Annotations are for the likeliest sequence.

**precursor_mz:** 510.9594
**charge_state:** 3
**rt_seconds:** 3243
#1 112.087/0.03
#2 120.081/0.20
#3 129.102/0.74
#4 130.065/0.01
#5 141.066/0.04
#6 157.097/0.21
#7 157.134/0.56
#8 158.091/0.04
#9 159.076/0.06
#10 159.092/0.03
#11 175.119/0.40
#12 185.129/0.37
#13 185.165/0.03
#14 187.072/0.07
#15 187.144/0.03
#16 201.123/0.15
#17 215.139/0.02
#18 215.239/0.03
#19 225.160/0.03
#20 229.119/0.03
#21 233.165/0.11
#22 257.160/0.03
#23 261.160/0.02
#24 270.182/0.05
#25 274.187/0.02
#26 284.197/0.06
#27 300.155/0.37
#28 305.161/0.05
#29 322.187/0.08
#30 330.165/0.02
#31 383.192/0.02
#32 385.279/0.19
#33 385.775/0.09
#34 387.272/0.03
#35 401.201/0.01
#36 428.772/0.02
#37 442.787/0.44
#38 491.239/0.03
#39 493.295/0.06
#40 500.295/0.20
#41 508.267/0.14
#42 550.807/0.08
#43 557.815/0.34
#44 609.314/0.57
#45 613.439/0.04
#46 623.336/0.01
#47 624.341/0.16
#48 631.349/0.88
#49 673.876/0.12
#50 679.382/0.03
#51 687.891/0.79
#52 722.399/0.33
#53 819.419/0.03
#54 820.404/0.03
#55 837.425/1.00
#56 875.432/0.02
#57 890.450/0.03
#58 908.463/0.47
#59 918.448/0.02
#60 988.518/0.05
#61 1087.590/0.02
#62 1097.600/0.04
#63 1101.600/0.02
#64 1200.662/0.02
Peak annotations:
y1 175.119
y2 274.187
y3 387.272
y5 613.439
y6^2+ 385.279
y7^2+ 442.787
y9^2+ 557.815
y10^2+ 631.349
y11^2+ 687.891
b2 157.097
b3 270.182
y1-17 158.091
y2-17 257.160
y9-17 1097.600
y11-17^2+ 679.382
a2 129.102
int(LF-28) 233.165
int(LF) 261.160
imm(R-17) 112.087
imm(F) 120.081
Leading candidate: GVLFDDDRILLVR
Certainty: 99%
Chemical formula: C69H115N19O20
Calculated mass: 1529.8566 Da
Backbone bonds with an ion: 9 of 12
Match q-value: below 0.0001
From protein: MutT/nudix family protein (FRAAL1399, Q0RQW5)
Residues: 148-160
Precursor neutral mass: 1529.856 Da

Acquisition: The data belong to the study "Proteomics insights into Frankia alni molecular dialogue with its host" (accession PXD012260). Material from Frankia alni ACN14a was analysed. Conditions of this sample: strain: ACN14a. The enzyme used for digestion was trypsin. The spectra were recorded on Q Exactive.